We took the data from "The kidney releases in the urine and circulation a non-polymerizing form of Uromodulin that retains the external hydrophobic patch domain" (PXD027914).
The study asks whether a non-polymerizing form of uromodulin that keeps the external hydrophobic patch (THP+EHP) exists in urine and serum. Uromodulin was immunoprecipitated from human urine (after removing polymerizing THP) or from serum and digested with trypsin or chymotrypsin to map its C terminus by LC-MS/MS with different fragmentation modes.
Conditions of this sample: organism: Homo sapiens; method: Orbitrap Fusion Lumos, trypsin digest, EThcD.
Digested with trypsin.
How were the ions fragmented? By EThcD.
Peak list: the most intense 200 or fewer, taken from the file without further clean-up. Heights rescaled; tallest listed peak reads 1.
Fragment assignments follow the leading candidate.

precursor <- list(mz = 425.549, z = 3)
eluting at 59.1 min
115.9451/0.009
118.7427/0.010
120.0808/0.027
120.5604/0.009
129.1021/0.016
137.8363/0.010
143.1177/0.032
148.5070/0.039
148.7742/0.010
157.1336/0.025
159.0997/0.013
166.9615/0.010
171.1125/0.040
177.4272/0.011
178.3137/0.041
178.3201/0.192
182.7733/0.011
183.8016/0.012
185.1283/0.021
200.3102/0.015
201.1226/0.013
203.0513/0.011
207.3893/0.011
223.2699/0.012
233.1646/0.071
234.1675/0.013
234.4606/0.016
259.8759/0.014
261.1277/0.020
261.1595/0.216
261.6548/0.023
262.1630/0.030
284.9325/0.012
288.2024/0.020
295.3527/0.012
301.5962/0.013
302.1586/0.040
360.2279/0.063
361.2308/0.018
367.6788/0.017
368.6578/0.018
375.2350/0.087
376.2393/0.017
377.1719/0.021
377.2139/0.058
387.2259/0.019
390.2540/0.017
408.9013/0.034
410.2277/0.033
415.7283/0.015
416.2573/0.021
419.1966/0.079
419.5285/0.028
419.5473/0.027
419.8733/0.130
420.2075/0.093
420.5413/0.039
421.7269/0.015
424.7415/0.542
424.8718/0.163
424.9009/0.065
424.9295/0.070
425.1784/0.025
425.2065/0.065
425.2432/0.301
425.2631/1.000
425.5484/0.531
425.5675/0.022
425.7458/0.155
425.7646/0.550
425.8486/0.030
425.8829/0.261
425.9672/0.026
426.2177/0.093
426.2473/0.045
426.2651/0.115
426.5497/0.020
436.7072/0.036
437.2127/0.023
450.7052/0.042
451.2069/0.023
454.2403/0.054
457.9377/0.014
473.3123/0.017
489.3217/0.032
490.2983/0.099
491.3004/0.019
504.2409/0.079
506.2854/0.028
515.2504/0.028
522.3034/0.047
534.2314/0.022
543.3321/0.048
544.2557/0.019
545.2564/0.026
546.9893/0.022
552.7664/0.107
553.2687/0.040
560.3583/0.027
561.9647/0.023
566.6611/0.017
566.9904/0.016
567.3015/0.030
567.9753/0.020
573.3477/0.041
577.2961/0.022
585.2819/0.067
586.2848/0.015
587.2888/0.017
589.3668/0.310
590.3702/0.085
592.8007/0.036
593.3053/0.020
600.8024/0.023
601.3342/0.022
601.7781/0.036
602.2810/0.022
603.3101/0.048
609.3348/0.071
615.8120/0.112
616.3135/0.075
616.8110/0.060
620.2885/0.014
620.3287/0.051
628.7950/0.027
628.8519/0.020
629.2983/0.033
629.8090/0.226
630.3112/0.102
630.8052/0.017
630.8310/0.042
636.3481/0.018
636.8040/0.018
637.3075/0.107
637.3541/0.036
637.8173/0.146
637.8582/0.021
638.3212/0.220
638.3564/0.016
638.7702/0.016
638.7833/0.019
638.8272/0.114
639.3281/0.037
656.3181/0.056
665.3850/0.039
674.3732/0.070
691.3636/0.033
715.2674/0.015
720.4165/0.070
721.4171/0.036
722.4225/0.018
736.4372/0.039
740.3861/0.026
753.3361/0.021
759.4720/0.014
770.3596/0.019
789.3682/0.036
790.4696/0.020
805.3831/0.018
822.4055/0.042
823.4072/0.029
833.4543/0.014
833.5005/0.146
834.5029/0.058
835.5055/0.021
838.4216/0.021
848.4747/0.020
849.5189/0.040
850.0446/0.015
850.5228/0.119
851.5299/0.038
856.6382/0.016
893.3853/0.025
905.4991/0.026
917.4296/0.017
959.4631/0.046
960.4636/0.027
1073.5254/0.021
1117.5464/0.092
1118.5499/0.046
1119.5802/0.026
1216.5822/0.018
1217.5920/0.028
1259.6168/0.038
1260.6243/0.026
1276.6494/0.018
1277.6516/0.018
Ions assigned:
| m/z | ion |
|---|---|
| 120.0808 | immonium F |
| 143.1177 | a2 |
| 159.0997 | z1 |
| 171.1125 | b2 |
| 261.6548 | y4(2+) |
| 288.2024 | y2 |
| 368.6578 | b7-NH3(2+) |
| 375.2350 | y3 |
| 376.2393 | y3 13C |
| 377.1719 | b7(2+) |
| 419.5473 | parent-H2O(3+) |
| 419.8733 | parent-NH3(3+) |
| 420.2075 | parent-NH3(3+) 13C |
| 420.5413 | parent-NH3(3+) 13C2 |
| 425.5484 | parent(3+) |
| 450.7052 | b8(2+) |
| 451.2069 | b8(2+) 13C |
| 454.2403 | c4 |
| 506.2854 | z4 |
| 522.3034 | y4 |
| 544.2557 | y9-NH3(2+) |
| 552.7664 | y9(2+) |
| 553.2687 | y9(2+) 13C |
| 585.2819 | c5 |
| 586.2848 | c5 13C |
| 636.3481 | y5 |
| 637.8173 | parent(2+) |
| 638.3212 | parent(2+) 13C |
| 656.3181 | c6 |
| 691.3636 | z6 |
| 753.3361 | b7 |
| 770.3596 | c7 |
| 822.4055 | z7 |
| 823.4072 | z7+H |
| 838.4216 | y7 |
| 917.4296 | c8 |
| 959.4631 | z8 |
| 960.4636 | z8 13C |
| 1117.5464 | c10 |
| 1118.5499 | c10 13C |
Best match: GLEHMANFSIR
Est. probability: 99%
PTMs: none
Elemental formula: C55H87N17O16S
Explained intensity: 22%
Backbone bonds with an ion: 9 of 10
Precursor neutral mass: 1273.625 Da
Order not fixed by the main ion series: G1-L2
Likely also present: KMLVAMVDDVR (3+, m/z 426.23): y4 504.2409, b5 543.3321, y5 603.3101, b6 674.3732, y7 805.3831